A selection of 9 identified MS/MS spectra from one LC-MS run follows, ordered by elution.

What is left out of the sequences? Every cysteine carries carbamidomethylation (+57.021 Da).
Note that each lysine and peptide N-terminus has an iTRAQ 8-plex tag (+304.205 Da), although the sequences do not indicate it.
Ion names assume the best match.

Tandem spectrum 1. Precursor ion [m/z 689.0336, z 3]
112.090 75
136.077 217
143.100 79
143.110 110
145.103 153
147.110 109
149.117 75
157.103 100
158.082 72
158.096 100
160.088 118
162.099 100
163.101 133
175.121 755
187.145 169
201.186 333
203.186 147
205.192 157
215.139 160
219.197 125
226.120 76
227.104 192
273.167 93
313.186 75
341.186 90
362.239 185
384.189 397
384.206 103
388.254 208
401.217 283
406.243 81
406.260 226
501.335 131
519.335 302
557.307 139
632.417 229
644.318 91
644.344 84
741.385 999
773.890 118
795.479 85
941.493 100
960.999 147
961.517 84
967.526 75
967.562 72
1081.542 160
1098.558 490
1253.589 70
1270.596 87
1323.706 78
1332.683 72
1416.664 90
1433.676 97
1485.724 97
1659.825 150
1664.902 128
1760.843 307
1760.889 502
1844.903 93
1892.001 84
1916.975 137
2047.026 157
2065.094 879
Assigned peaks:
y1 +R	175.12
y3 +PE	401.22
y5 +GV	557.31
y6 +S	644.34
y7 +P	741.39
y10 +NSR	1098.56
y12 +GD	1270.60
y13 +Y	1433.68
y14^2+ +I	773.89
y15 +I	1659.83
b1 +T	406.26
b2 +I	519.34
b3 +I	632.42
b4 +Y	795.48
b6 +GD	967.53
b13	1664.90
y3-17	384.19
y10-17	1081.54
y12-17	1253.59
y13-17	1416.66
b2-18	501.34
prec	2065.09
int(PE)	227.10
imm(Y)	136.08
Potential peptides:
1. TIIYGDNSRPSGVPER (confident)
PTMs: only the fixed ones | Precursor error: -5.7 ppm | Matched intensity: 55% | Bond coverage: 10 of 15 | Neutral mass: 2064.079 Da | Order not shown by the fragments: G5-D6, N7-R9, G12-V13, P14-E15

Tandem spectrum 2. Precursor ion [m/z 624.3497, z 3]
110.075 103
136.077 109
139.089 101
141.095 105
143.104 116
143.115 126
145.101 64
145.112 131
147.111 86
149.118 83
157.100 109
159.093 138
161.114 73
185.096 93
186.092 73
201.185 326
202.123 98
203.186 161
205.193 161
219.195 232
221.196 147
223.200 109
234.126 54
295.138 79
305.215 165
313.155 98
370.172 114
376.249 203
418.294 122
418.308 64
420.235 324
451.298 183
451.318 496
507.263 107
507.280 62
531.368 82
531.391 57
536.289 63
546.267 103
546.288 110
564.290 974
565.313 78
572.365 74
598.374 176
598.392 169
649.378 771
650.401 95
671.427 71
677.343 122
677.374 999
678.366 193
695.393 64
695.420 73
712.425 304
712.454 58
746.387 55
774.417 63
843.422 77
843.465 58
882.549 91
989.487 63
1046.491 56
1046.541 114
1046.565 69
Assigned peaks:
y1 +K	451.32
y2 +F	598.39
y3 +N	712.43
y5 +GL	882.55
b1 +D	420.24
b2 +S	507.28
b3 +G	564.29
b4 +L	677.37
b5 +P	774.42
b8 +SQG	1046.54
y3-17	695.39
b3-18	546.29
b6-18	843.47
a3	536.29
a4	649.38
int(PSQG)	370.17
Potential peptides:
1. DSGLPSQGLNFK (confident)
PTMs: only the fixed ones | Precursor error: -7.3 ppm | Matched intensity: 47% | Bond coverage: 10 of 11 | Protein: Disks large homolog 1 (DLG1, A0ABI7X870) | Location: 597-608 | Neutral mass: 1870.027 Da | Order not shown by the fragments: S6-Q7

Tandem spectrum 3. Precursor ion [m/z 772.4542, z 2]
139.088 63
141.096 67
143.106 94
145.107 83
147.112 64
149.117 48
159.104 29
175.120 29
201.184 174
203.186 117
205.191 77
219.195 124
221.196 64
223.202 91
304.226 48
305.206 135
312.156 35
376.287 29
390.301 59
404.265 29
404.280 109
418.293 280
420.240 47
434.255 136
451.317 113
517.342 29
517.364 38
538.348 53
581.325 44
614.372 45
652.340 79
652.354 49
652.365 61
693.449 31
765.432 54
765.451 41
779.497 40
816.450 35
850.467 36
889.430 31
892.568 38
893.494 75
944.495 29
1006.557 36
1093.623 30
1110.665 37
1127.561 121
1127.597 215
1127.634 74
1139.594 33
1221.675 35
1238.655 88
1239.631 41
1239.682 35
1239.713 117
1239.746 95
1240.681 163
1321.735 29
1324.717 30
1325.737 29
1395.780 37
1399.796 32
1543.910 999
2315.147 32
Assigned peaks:
y1 +K	451.32
y2 +S	538.35
y4 +QI	779.50
y5 +I	892.57
y7 +FA	1110.67
b1 +E	434.26
b2 +F	581.33
b3 +A	652.37
b4 +I	765.45
b5 +Q	893.49
b7 +IS	1093.62
Potential peptides:
1. EFAIQISK (fairly confident)
PTMs: only the fixed ones | Precursor error: -18.9 ppm | Matched intensity: 13% | Bond coverage: 7 of 7 | Protein: VWFA domain-containing protein (ITGA1, A0ABI7XSL0) | Location: 1137-1144 | Neutral mass: 1542.894 Da | Order not shown by the fragments: none

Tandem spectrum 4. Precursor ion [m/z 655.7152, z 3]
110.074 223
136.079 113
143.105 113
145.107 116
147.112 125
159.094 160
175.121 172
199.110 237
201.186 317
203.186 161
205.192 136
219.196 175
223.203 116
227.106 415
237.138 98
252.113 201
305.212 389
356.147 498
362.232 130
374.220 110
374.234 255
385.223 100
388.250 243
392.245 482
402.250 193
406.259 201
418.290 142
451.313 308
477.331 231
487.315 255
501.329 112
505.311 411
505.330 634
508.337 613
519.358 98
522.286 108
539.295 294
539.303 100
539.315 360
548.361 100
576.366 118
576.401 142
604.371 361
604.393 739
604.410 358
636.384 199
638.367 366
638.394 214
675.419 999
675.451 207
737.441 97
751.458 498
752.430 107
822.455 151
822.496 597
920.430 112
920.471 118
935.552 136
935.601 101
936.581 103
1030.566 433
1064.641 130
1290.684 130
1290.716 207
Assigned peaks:
y1 +R	175.12
y3 +NL	402.25
y4 +H	539.30
y5 +V	638.37
y6 +L	751.46
y7 +A	822.50
y9 +EL	1064.64
y11 +PE	1290.72
b1 +S	392.25
b2 +L	505.33
b3 +V	604.39
b7	1030.57
y3-17	385.22
y4-17	522.29
b2-18	487.32
a2	477.33
a3	576.40
int(PEE)	356.15
imm(H)	110.07
tag ion	305.21
Potential peptides:
1. SLVAPEELALVHNLR (confident)
PTMs: only the fixed ones | Precursor error: -6.3 ppm | Matched intensity: 41% | Bond coverage: 12 of 14 | Protein: Small ribosomal subunit protein mS29 (DAP3, A0ABI7WXA9) | Location: 324-338 | Neutral mass: 1964.124 Da | Order not shown by the fragments: P5-E6, N13-L14

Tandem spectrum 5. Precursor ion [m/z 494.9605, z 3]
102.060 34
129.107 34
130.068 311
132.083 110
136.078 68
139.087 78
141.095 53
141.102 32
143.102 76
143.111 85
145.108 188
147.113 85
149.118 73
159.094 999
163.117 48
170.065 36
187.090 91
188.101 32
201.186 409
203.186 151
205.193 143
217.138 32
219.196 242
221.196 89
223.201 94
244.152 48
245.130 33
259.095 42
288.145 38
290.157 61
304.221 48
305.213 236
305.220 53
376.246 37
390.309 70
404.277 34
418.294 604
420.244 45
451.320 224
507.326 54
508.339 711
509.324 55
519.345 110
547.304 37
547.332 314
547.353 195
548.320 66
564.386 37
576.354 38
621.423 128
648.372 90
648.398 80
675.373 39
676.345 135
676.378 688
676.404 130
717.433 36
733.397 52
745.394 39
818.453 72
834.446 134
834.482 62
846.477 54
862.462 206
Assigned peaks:
y1 +K	451.32
y2 +G	508.34
y3 +L	621.42
b1 +L	418.29
b2 +E	547.33
b3 +E	676.38
b4 +W	862.46
a1	390.31
a2	519.35
a3	648.40
imm(W)	159.09
tag ion	305.21
Potential peptides:
1. LEEWLGK (confident)
PTMs: only the fixed ones | Precursor error: -7.2 ppm | Matched intensity: 50% | Bond coverage: 6 of 6 | Protein: Methionine--tRNA ligase, cytoplasmic (MARS1, A0ABI7YV69) | Location: 461-467 | Neutral mass: 1481.860 Da | Order not shown by the fragments: none

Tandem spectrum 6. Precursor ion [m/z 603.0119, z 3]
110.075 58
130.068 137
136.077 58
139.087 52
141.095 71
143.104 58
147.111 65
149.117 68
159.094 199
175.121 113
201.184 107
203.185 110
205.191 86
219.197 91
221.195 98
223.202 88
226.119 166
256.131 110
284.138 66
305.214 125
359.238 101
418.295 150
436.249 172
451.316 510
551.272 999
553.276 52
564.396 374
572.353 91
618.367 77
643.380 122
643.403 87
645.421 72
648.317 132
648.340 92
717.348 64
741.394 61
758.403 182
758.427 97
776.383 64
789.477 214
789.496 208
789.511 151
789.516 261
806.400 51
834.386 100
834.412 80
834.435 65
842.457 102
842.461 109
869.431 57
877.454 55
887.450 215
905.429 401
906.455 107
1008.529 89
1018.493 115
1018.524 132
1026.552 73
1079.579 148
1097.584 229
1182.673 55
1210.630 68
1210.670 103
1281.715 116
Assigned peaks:
y1 +K	451.32
y2 +L	564.40
y4 +PQ	789.52
b1 +M	436.25
b2 +D	551.27
b3 +P	648.34
b4 +W	834.41
b5 +A	905.43
b6 +L	1018.52
b5-18	887.45
b7-18	1097.58
a5	877.45
imm(W)	159.09
Potential peptides:
1. MDPWALPQLK (confident)
PTMs: only the fixed ones | Precursor error: -10.2 ppm | Matched intensity: 43% | Bond coverage: 8 of 9 | Protein: Solute carrier family 34 member 3 (SLC34A3, A0ABI8AKK1) | Location: 42-51 | Neutral mass: 1806.014 Da | Order not shown by the fragments: P7-Q8

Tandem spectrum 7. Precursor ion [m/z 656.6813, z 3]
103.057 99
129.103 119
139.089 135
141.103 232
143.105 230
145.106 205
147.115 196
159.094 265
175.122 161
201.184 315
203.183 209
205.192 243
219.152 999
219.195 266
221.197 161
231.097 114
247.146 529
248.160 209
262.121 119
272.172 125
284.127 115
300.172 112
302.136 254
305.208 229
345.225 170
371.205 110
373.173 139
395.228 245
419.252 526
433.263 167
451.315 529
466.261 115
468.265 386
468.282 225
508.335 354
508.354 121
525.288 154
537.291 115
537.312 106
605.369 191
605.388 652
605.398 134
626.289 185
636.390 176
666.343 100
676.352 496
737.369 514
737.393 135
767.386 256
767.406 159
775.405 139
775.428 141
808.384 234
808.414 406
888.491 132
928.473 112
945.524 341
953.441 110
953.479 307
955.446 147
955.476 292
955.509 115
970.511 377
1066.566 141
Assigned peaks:
y1 +K	451.32
y2 +G	508.34
y3 +P	605.39
b1 +Y	468.27
b2 +G	525.29
b4 +PD	737.37
b5 +A	808.41
b6 +F	955.48
tag ion	305.21
Potential peptides:
1. YGPDAFFNFPGK (confident)
PTMs: only the fixed ones | Precursor error: -9.2 ppm | Matched intensity: 23% | Bond coverage: 8 of 11 | Protein: LPS responsive beige-like anchor protein (LRBA, A0ABI7YHW0) | Location: 200-211 | Neutral mass: 1967.022 Da | Order not shown by the fragments: P3-D4, F7-F9

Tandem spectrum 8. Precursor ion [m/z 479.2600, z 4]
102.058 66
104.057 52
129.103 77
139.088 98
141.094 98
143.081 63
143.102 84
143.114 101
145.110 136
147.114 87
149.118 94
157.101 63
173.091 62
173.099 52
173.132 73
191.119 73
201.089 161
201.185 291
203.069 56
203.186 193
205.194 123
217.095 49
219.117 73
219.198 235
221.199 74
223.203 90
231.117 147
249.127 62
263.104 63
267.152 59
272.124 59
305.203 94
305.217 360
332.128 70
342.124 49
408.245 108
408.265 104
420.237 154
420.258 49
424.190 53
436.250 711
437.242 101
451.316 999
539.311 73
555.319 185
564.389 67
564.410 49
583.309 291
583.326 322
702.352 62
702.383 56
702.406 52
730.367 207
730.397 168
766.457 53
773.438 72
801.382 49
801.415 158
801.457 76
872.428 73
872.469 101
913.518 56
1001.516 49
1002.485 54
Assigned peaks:
y1 +K	451.32
y2 +L	564.41
y4 +DS	766.46
y5 +F	913.52
b1 +M	436.25
b2 +F	583.33
b3 +F	730.40
b4 +A	801.42
b5 +A	872.47
b6 +E	1001.52
a1	408.27
a2	555.32
a3	702.41
a4	773.44
int(AAE)	272.12
Potential peptides:
1. MFFAAEFDSLK (confident)
PTMs: only the fixed ones | Precursor error: -5.7 ppm | Matched intensity: 39% | Bond coverage: 9 of 10 | Protein: Collagen alpha-4(VI) chain-like (COL6A3, A0ABI7ZRI3) | Location: 796-806 | Neutral mass: 1913.011 Da | Order not shown by the fragments: D8-S9

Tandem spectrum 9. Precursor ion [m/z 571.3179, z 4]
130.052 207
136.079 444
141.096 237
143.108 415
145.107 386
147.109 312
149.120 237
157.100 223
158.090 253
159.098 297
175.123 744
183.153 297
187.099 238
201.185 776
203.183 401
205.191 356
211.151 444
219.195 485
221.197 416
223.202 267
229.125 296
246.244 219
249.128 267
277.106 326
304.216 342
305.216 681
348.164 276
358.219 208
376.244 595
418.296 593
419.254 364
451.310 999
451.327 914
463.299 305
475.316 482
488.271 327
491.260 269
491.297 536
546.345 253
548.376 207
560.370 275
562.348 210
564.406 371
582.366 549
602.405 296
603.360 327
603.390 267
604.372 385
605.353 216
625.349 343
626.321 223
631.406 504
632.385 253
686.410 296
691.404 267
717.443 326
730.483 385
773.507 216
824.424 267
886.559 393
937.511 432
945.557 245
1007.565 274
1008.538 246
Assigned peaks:
y4	488.27
y5 +H	625.35
y7 +AQ	824.42
y8 +L	937.51
y9 +A	1008.54
b1 +W	491.30
b2 +L	604.37
b3 +S	691.40
y1-17	158.09
a1	463.30
Potential peptides:
1. WLSPPLFEALAQHVVDR (fairly confident)
PTMs: only the fixed ones | Precursor error: -4.4 ppm | Matched intensity: 14% | Bond coverage: 8 of 16 | Protein: FAST kinase domain-containing protein 4 (TBRG4, A0ABI7XE59) | Location: 343-359 | Neutral mass: 2281.242 Da | Order not shown by the fragments: P4-E8, A11-Q12, V14-R17

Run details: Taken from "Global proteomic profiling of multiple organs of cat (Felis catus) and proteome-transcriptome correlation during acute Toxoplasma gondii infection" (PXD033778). Sample species: Felis catus. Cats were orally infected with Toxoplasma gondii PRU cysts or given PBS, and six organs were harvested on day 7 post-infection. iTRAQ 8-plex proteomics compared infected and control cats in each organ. The digesting enzyme was trypsin. The peptides were measured on TripleTOF 5600.